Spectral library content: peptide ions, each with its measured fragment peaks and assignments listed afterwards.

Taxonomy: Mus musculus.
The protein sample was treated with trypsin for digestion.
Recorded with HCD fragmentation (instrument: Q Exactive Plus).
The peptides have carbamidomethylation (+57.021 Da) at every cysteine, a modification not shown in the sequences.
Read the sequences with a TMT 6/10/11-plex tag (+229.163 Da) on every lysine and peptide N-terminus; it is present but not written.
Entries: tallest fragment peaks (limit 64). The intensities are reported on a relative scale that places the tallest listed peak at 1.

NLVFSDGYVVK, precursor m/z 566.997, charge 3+
-----
101.071: 0.02
102.055: 0.05
110.071: 0.05
119.049: 0.06
120.081: 0.34 "imm F"
136.075: 1.00 "imm Y"
141.066: 0.03
158.964: 0.12
159.091: 0.14
171.149: 0.07 "VV-28 internal"
173.128: 0.04
176.159: 0.03
193.097: 0.07
199.144: 0.03 "VV internal"
203.066: 0.04 "SD internal"
212.102: 0.03
230.169: 0.39 "cleaved tag"
235.107: 0.03 "FS internal"
235.143: 0.04
248.180: 0.07
260.087: 0.05 "SDG internal"
278.686: 0.04
290.113: 0.03
332.123: 0.04
344.212: 0.17 "b1"
352.220: 0.02
375.272: 0.02
376.274: 0.78 "y1"
377.145: 0.03
387.193: 0.04
392.194: 0.05
397.186: 0.05
403.188: 0.07
429.186: 0.03
429.301: 0.11 "a2"
433.296: 0.05
437.718: 0.03
457.296: 0.39 "b2"
474.340: 0.03
475.343: 0.91 "y2"
477.320: 0.05
487.269: 0.02
488.214: 0.03
502.211: 0.03
528.369: 0.06 "a3"
530.231: 0.05
532.365: 0.03
544.289: 0.04
556.364: 0.57 "b3"
561.318: 0.02 "precursor-17(3+)"
562.283: 0.05
574.411: 0.31 "y3"
631.359: 0.02
633.318: 0.03
658.333: 0.11
703.431: 0.20 "b4"
737.473: 0.02 "y4"
790.463: 0.04 "b5"
874.388: 0.03
905.489: 0.12 "b6"
962.511: 0.31 "b7"
1021.422: 0.03
1097.579: 0.06 "a8"
1125.572: 0.05 "b8"
-----
Confidence: 99%

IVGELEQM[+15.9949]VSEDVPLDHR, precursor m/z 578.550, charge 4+
-----
101.071: 0.06 "imm Q"
102.055: 0.23 "imm E"
110.071: 0.10 "imm H"
120.081: 0.09
123.042: 0.06
123.080: 0.07
133.086: 0.09
136.075: 0.05
143.118: 0.05
155.118: 0.06
167.080: 0.04
175.119: 0.28 "y1"
183.149: 0.05
187.071: 0.05 "GE internal"
187.107: 0.07 "VS internal"
189.086: 0.05 "SE-28 internal"
195.076: 0.07
201.122: 0.04
215.138: 0.05 "EL-28 internal"
217.081: 0.09 "SE internal"
219.115: 0.15 "M[+15.9949]V-28 internal"
230.170: 0.28 "cleaved tag"
240.097: 0.09
243.133: 0.09 "EL internal"
245.076: 0.04 "ED internal"
245.180: 0.20
247.110: 0.05 "M[+15.9949]V internal"
248.180: 0.05
259.074: 0.10
262.183: 0.10
263.191: 0.20
276.100: 0.05 "QM[+15.9949] internal"
294.166: 0.06 "y2-18"
295.152: 0.04 "y2-17"
312.177: 1.00 "y2"
313.160: 0.04
315.258: 0.11 "a1"
319.174: 0.23 "y5(2+)"
326.170: 0.06 "PLD internal"
332.108: 0.17 "SED internal"
343.253: 0.25 "b1"
358.142: 0.05
370.106: 0.05
376.275: 0.11
387.132: 0.10
427.205: 0.07 "y3"
431.174: 0.07 "VSED internal"
442.322: 0.20 "b2"
499.343: 0.22 "b3"
540.289: 0.07 "y4"
564.337: 0.08
573.303: 0.05
600.391: 0.21 "a4"
620.308: 0.04 "y5-17"
627.384: 0.05
628.385: 0.92 "b4"
637.340: 0.61 "y5"
693.377: 0.06
713.471: 0.05 "a5"
736.408: 0.09 "y6"
741.468: 0.29 "b5"
851.435: 0.07 "y7"
870.511: 0.13 "b6"
1067.511: 0.08 "y9"
-----
Confidence: 99%

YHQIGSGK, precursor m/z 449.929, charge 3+
-----
101.071: 0.47 "imm Q"
107.967: 0.04
110.071: 0.57 "imm H"
136.075: 0.04 "imm Y"
145.060: 0.04 "GS internal"
167.092: 0.28
173.149: 0.07
175.119: 0.04
175.156: 0.03
176.159: 0.06
186.152: 0.05
188.159: 0.04
196.144: 0.08
197.128: 0.12
214.154: 0.07
230.169: 0.97 "cleaved tag"
247.196: 0.05
248.180: 0.17
251.651: 0.63
265.649: 0.26 "b2(2+)"
273.661: 0.03
274.162: 0.87
280.173: 0.04 "y4-18(2+)"
301.243: 0.03
315.681: 0.22
329.238: 0.10
329.678: 0.64 "b3(2+)"
348.702: 0.04
351.210: 0.07
351.462: 0.18
351.713: 0.12
358.461: 0.10
358.711: 0.07
363.709: 0.30
365.237: 0.18 "a1"
372.223: 0.09
376.274: 0.28 "y1"
392.229: 0.04
393.232: 0.59 "b1"
403.484: 0.05
403.734: 0.05
412.919: 0.12
423.810: 0.04
432.254: 0.07
433.296: 0.32 "y2"
442.320: 0.06
444.255: 0.05 "precursor-17(3+)"
468.281: 0.04
477.322: 0.06
481.323: 0.04
502.296: 0.26 "a2"
513.358: 0.06
520.328: 0.27 "y3"
530.291: 1.00 "b2"
537.643: 0.04
547.318: 0.07
549.855: 0.05
559.338: 0.08 "y4-18"
562.304: 0.04
577.349: 0.96 "y4"
630.354: 0.04 "a3"
658.348: 0.18 "b3"
690.432: 0.17 "y5"
743.444: 0.03
-----
Confidence: 99%

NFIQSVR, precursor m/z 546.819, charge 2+
-----
101.071: 0.03 "imm Q"
110.071: 0.05
112.087: 0.03 "imm R-17"
115.086: 0.05
116.070: 0.06
120.080: 0.07 "imm F"
123.041: 0.02
133.085: 1.00
158.091: 0.12 "y1-17"
159.112: 0.06
164.929: 0.02
171.112: 0.02
175.118: 0.37 "y1"
177.111: 0.15
181.096: 0.02
187.107: 0.06
188.159: 0.02
197.077: 0.02
198.086: 0.03
198.122: 0.02
201.122: 0.02
221.136: 0.02
226.117: 0.13
229.117: 0.02
230.169: 0.20 "cleaved tag"
245.123: 0.02
248.179: 0.05
257.159: 0.03 "y2-17"
262.149: 0.02
273.211: 0.02
274.186: 0.03 "y2"
301.206: 0.02
302.685: 0.02
316.216: 0.02 "a1"
325.185: 0.07
344.190: 0.06 "y3-17"
344.211: 0.10 "b1"
361.217: 0.08 "y3"
463.284: 0.02 "a2"
472.248: 0.02 "y4-17"
490.258: 0.14
491.280: 0.21 "b2"
492.822: 0.02
493.323: 0.18
515.312: 0.02
515.370: 0.02
537.815: 0.02 "precursor-18(2+)"
538.306: 0.02 "precursor-17(2+)"
589.328: 0.09
602.361: 0.02 "y5"
604.362: 0.17 "b3"
698.440: 0.02
702.411: 0.03
732.419: 0.12 "b4"
749.425: 0.06 "y6"
801.440: 0.02 "b5-18"
819.450: 0.08 "b5"
863.463: 0.05
900.508: 0.02 "b6-18"
919.486: 0.02
934.504: 0.07
935.500: 0.09
936.505: 0.11
937.509: 0.14
-----
Confidence: 99%

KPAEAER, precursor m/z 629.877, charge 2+
-----
107.967: 0.05
110.071: 0.04
112.087: 0.12 "imm R-17"
116.071: 0.08
155.126: 0.03
156.123: 0.09
157.108: 0.02 "y1-18"
157.529: 0.03
158.092: 0.16 "y1-17"
158.130: 0.04
158.136: 0.04
169.097: 0.04 "PA internal"
173.149: 0.04
175.118: 1.00 "y1"
175.156: 0.05
176.159: 0.10
188.160: 0.09
230.170: 0.93 "cleaved tag"
235.343: 0.04
247.196: 0.12
248.180: 0.04
262.207: 0.08
263.191: 0.04
280.219: 0.03
298.139: 0.09 "PAE internal"
304.161: 0.05 "y2"
369.175: 0.04 "PAEA internal"
375.197: 0.40 "y3"
415.285: 0.04
416.247: 0.36
429.302: 0.05
430.301: 0.12
432.311: 0.13
442.783: 0.20 "b4(2+)"
478.302: 0.11 "b5(2+)"
528.825: 0.05
542.275: 0.10
542.609: 0.05
542.829: 0.15 "b6(2+)"
542.943: 0.03
551.827: 0.15
559.432: 0.20 "a1"
581.943: 0.07
581.988: 0.05
587.427: 0.38 "b1"
599.862: 0.14
600.363: 0.25
621.366: 0.42 "precursor-17(2+)"
655.303: 0.05 "y6-17"
672.328: 0.48 "y6"
755.517: 0.04 "b3"
856.558: 0.05 "a4"
884.556: 0.18 "b4"
927.509: 0.04
946.539: 0.03
1029.582: 0.07
1083.600: 0.04
1084.633: 0.15 "b6"
1085.610: 0.10
1100.623: 0.33
1101.623: 0.54
1103.632: 0.55
-----
Confidence: 90%